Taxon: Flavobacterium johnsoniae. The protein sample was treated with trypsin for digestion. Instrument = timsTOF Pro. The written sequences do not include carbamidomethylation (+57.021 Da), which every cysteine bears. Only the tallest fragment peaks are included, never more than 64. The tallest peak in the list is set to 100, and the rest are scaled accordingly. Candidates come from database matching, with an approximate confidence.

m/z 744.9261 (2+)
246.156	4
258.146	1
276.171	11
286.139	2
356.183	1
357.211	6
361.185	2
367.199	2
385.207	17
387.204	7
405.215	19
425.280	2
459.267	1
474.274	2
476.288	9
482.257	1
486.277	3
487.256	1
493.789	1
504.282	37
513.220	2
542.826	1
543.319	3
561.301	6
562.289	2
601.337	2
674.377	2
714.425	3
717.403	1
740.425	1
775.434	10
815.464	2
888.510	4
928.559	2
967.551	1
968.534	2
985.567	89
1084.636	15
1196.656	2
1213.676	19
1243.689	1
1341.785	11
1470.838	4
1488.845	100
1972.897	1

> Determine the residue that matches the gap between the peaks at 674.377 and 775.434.
Delta = 101.057; match: threonine (T) (residue mass 101.048).

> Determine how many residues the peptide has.
Number of residues: 13.

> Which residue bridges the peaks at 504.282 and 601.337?
Taking the difference yields 97.055, in agreement with proline (P), residue mass 97.053.

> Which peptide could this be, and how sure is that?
{"FKEVPITLSLDAR": "confident, 99%"}

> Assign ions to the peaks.
246.16 (y(2)); 258.15 (internal-KE); 276.17 (b(2)); 357.21 (internal-KEV); 361.19 (y(3)); 387.20 (b(3)-H2O); 405.22 (b(3)); 425.28 (internal-PITL); 474.27 (y(4)); 476.29 (a(4)); 486.28 (b(4)-H2O); 487.26 (b(4)-NH3); 504.28 (b(4)); 542.83 (y(10)++); 561.30 (y(5)); 601.34 (b(5)); 674.38 (y(6)); 714.43 (b(6)); 775.43 (y(7)); 815.46 (b(7)); 888.51 (y(8)); 928.56 (b(8)); 967.55 (y(9)-H2O); 968.53 (y(9)-NH3); 985.57 (y(9)); 1084.64 (y(10)); 1196.66 (y(11)-NH3); 1213.68 (y(11)); 1243.69 (b(11)); 1341.79 (y(12)); 1488.85 (precursor)

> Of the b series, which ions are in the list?
b2, b3, b4, b5, b6, b7, b8 and b11.

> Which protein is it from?
Outer membrane protein beta-barrel domain-containing protein (SAMN05444388_10248, A0A1M5ICY0), residues 128 to 140.